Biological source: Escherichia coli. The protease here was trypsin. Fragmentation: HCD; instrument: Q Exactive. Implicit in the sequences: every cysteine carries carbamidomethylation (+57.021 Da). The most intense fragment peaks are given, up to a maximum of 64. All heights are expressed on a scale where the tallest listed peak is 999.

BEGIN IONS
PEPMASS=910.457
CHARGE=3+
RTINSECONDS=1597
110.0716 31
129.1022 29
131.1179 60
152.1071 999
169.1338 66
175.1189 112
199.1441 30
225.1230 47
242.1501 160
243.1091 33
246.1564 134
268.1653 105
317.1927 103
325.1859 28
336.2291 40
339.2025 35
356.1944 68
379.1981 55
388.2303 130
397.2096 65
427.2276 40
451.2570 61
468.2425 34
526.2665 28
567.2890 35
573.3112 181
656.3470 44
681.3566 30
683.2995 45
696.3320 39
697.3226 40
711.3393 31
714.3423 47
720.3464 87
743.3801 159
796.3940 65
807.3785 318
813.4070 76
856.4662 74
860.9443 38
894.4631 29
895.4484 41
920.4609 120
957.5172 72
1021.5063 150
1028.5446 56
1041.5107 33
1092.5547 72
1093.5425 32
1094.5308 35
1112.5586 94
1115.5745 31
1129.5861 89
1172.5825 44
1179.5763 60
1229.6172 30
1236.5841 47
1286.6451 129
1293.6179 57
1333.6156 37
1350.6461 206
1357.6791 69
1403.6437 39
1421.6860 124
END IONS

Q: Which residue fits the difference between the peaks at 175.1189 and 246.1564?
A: Gap of 71.0375 observed, consistent with residue mass 71.0371 for alanine (A).

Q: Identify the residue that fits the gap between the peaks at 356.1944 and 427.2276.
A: Difference 71.0332, in line with alanine (A) (residue mass 71.0371).

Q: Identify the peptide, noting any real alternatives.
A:
1. IQNAGTEVVEAK[+68.0262]AGGGSATLSM[+15.9949]GQAAAR, probability 99%

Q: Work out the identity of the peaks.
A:
807.3785: y(8)
1350.6461: y(15)
573.3112: y(6)
242.1501: b(2)
743.3801: y(8)-64
1021.5063: y(10)
246.1564: y(2)
388.2303: y(4)
1286.6451: y(15)-64
1421.6860: y(16)
920.4609: y(9)
175.1189: y(1)
268.1653: int AK[+68.0262]
317.1927: y(3)
1112.5586: b(11)
720.3464: y(7)
813.4070: b(8)
856.4662: y(9)-64
1092.5547: y(11)
957.5172: y(10)-64
1357.6791: y(16)-64
356.1944: b(3)
397.2096: int EAK[+68.0262]
796.3940: b(8)-17
1179.5763: y(12)
1293.6179: y(14)
1028.5446: y(11)-64
379.1981: int EAK[+68.0262]-18
1236.5841: y(13)
714.3423: b(7)
225.1230: b(2)-17
656.3470: y(7)-64
895.4484: b(9)-17
697.3226: b(7)-17
427.2276: b(4)
696.3320: b(7)-18
1333.6156: y(15)-17
339.2025: int AK[+68.0262]A
567.2890: b(6)-18
468.2425: int EAK[+68.0262]A
1041.5107: b(10)
243.1091: int QN
711.3393: y(16)(2+)
1115.5745: y(12)-64
199.1441: int VV
1229.6172: y(14)-64
681.3566: b(13)-18(2+)
894.4631: b(9)-18
325.1859: int K[+68.0262]AG

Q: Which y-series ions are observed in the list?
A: y1, y2, y3, y4, y6, y7, y8, y9, y10, y11, y12, y13, y14, y15 and y16.

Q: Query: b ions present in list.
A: b2, b3, b4, b7, b8, b10 and b11.

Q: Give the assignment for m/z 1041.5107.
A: m/z 1041.5107 represents b(10), namely the first 10 residues (IQNAGTEVVE), charge 1+.